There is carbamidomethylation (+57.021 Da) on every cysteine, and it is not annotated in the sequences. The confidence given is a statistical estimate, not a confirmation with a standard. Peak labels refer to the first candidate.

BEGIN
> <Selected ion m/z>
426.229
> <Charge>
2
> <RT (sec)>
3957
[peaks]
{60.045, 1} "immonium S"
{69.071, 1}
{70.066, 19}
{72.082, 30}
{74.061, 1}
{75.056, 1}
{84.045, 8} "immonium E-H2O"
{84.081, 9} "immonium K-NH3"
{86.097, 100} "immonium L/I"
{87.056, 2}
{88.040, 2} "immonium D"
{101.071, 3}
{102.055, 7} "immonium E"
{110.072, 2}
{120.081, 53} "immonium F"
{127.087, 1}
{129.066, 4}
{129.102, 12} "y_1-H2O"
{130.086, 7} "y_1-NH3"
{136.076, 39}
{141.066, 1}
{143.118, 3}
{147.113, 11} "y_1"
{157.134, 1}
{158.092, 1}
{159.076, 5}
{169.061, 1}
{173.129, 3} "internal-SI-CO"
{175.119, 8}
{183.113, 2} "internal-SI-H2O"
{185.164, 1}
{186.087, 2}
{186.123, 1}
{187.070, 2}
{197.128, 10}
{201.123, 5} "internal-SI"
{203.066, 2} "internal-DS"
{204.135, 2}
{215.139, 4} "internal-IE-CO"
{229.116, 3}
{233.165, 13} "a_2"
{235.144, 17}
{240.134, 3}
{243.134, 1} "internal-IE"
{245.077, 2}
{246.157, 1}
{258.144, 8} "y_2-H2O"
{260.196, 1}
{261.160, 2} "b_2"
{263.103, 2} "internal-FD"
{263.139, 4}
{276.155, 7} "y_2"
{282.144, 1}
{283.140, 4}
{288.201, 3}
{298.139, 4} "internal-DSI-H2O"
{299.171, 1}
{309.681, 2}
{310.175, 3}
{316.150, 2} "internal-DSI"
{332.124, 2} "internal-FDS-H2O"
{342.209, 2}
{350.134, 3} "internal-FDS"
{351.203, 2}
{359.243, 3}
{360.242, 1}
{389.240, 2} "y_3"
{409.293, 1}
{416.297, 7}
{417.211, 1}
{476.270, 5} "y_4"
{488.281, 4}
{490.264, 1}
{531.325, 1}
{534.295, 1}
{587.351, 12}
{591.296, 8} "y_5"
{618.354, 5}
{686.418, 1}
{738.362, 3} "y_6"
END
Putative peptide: LFDSIEK, low; LFDSLEK, low
Neutral mass: 850.443 Da

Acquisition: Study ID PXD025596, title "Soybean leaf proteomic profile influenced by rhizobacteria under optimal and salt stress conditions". This sample is of Glycine max origin. Conditions of this sample: material: leaf; setting: growth chamber, vermiculite; time: 28 days after planting. The proteins underwent trypsin digestion. Note that the instrument was Q Exactive HF.